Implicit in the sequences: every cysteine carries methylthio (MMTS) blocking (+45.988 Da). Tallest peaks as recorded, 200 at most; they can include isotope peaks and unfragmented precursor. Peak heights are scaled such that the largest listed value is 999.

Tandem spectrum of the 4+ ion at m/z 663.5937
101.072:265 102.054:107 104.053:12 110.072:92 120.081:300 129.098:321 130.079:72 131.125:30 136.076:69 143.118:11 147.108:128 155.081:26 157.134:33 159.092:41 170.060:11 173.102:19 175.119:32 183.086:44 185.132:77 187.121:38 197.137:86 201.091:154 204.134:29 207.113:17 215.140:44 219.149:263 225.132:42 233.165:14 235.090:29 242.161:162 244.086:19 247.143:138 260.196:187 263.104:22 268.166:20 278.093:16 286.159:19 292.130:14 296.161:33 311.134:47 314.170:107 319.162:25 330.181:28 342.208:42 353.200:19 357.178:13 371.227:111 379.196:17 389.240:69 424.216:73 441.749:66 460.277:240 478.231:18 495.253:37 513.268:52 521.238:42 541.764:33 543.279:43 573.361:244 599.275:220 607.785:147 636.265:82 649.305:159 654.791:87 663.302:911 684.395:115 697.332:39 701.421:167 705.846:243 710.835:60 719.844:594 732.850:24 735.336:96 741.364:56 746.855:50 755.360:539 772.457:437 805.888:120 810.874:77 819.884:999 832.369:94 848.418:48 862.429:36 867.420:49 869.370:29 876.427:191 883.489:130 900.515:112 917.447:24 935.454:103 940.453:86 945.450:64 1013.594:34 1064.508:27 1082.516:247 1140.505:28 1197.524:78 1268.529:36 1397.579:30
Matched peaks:
- y2 +LK, 260.196
- y3 +E, 389.240
- y4 +A, 460.277
- y5 +I, 573.361
- y6 +Q, 701.421
- y7 +A, 772.457
- y8 +Q, 900.515
- y9 +L, 1013.594
- b3 +KLE, 371.227
- b5 +GD, 543.279
- b8 +SSD, 832.369
- b9 +L, 945.450
- b10 +H, 1082.516
- b10^2, 541.764
- b11 +D, 1197.524
- b11^2, 599.275
- b13^2 +QI, 719.844
- b14^2 +A, 755.360
- b15^2 +E, 819.884
- b16^2 +L, 876.427
- b17^2 +Q, 940.453
- y6-NH3, 684.395
- y6-H2O^2, 342.208
- y8-NH3, 883.489
- y8-H2O^2, 441.749
- b10-H2O, 1064.508
- b12-NH3^2, 654.791
- b13-H2O^2, 710.835
- b14-NH3^2, 746.855
- b15-H2O^2, 810.874
- b16-H2O^2, 867.420
- internal-IAE-H2O, 296.161
- internal-IAE, 314.170
- internal-DQI, 357.178
- Q immonium, 101.072
- E immonium, 102.054
- H immonium, 110.072
Matches:
1) KLEGDSSDLHDQIAELQAQIAELK - confident, 99%
Modified residues: none | Mass error: +0.3 ppm | Matched intensity: 55% | Bonds covered: 16 of 23 | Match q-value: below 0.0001 | Source protein: Myosin-9 (MYH9, P14105) | Precursor neutral mass: 2650.346 Da

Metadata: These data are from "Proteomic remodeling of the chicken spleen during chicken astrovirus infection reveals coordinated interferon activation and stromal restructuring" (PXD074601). The sample was taken from Gallus gallus. Conditions of this sample: strain: specific-pathogen-free White Leghorn; material: spleen; time: 4 days post-infection. The proteins underwent trypsin digestion. Instrument for these spectra: Q Exactive.